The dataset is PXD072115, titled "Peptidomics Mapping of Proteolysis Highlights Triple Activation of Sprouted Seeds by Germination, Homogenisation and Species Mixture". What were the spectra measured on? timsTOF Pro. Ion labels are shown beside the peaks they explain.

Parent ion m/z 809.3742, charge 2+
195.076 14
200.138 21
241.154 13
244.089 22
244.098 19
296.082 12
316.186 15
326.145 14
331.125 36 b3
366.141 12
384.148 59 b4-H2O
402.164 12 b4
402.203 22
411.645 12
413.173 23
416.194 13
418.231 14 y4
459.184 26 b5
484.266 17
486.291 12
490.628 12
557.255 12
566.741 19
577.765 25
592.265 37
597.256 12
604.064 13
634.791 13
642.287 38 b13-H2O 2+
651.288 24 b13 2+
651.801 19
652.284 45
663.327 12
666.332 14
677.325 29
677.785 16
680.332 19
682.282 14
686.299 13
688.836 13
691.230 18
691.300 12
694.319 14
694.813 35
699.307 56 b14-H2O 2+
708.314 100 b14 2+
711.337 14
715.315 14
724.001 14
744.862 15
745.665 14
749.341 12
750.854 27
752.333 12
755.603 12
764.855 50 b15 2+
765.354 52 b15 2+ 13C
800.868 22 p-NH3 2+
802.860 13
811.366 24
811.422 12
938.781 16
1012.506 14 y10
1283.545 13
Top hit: NESAGFVGHETATNIA (0.99)
Modified residues: none
Molecular formula: C68H104N20O26
Share of listed intensity explained: 37%
Bonds covered: 8 of 15
Taxon: Cicer arietinum
Order taken from the database: N1-S3, V7-A12